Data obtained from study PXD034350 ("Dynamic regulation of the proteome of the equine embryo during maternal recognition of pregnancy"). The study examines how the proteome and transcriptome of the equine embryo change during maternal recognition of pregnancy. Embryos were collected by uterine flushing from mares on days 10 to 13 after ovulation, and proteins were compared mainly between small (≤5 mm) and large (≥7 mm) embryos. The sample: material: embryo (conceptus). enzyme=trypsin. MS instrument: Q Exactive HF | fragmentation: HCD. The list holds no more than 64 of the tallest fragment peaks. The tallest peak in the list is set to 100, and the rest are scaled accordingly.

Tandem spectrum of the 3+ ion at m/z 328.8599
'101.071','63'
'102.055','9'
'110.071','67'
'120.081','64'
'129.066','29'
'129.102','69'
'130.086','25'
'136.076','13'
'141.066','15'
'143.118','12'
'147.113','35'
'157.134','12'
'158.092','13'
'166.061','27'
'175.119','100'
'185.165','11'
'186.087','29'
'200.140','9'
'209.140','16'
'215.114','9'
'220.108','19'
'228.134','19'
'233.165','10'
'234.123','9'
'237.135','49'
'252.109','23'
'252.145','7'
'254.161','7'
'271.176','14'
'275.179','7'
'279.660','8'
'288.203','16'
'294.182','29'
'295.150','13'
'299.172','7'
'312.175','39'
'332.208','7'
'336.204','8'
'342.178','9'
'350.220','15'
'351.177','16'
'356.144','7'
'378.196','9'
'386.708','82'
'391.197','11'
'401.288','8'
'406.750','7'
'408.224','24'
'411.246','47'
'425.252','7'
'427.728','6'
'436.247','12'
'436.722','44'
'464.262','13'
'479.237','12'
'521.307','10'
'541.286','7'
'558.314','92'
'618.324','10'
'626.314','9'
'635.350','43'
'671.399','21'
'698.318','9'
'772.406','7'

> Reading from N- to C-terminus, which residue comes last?
Lysine (K)

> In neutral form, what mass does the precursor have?
983.558 Da, which is the difference m/z − 1.00728 multiplied by 3.

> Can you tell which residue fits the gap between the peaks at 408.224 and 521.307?
The interval measures 113.083 and matches leucine or isoleucine (L/I), residue mass 113.084.

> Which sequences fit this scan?
LVHNLNFK
Probability: 0.99

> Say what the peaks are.
y1 = 147.113; y2 = 294.182; y3 = 408.224; y4 = 521.307; y5 = 635.350; y6 = 772.406; y6++ = 386.708; y7++ = 436.247; b3 = 350.220; b4 = 464.262; y1-H2O = 129.102; y1-NH3 = 130.086; y3-NH3 = 391.197; y5-NH3 = 618.324; y6-NH3++ = 378.196; y7-NH3++ = 427.728; b3-H2O = 332.208; a2 = 185.165; int(NLN) = 342.178; int(VHN) = 351.177; int(HNLN) = 479.237; immonium H = 110.071; immonium F = 120.081

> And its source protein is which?
N-sulfoglucosamine sulfohydrolase (SGSH, F6RC31), residues 407 to 414.